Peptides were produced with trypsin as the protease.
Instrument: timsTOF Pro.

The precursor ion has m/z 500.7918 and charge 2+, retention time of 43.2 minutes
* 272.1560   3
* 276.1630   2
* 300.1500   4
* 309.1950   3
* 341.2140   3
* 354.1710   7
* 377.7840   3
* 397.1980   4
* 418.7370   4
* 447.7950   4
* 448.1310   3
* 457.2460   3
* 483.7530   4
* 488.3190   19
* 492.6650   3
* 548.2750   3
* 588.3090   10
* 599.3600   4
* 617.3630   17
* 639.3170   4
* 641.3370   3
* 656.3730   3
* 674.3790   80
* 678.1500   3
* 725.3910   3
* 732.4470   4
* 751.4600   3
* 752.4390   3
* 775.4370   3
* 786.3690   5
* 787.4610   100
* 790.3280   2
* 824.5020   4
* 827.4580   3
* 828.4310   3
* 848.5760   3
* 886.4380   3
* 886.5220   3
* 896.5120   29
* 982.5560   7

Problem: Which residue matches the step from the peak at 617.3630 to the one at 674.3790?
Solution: With a residue mass of 57.0215, glycine (G) matches the gap of 57.0160.

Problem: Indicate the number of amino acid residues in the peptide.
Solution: Residue count: 9.

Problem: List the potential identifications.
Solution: NVIGEIVTR
Conf.: 99%
Competing matches: none

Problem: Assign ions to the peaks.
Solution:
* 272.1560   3 none
* 276.1630   2 y2
* 300.1500   4 none
* 309.1950   3 b3-H2O
* 341.2140   3 none
* 354.1710   7 none
* 377.7840   3 none
* 397.1980   4 none
* 418.7370   4 none
* 447.7950   4 none
* 448.1310   3 none
* 457.2460   3 none
* 483.7530   4 none
* 488.3190   19 y4
* 492.6650   3 none
* 548.2750   3 none
* 588.3090   10 none
* 599.3600   4 y5-H2O
* 617.3630   17 y5
* 639.3170   4 none
* 641.3370   3 none
* 656.3730   3 y6-H2O
* 674.3790   80 y6
* 678.1500   3 none
* 725.3910   3 none
* 732.4470   4 none
* 751.4600   3 none
* 752.4390   3 none
* 775.4370   3 none
* 786.3690   5 none
* 787.4610   100 y7
* 790.3280   2 none
* 824.5020   4 none
* 827.4580   3 none
* 828.4310   3 none
* 848.5760   3 none
* 886.4380   3 none
* 886.5220   3 y8
* 896.5120   29 none
* 982.5560   7 none

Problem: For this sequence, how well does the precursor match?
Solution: -2.2 ppm, based on a calculated m/z of 500.7929.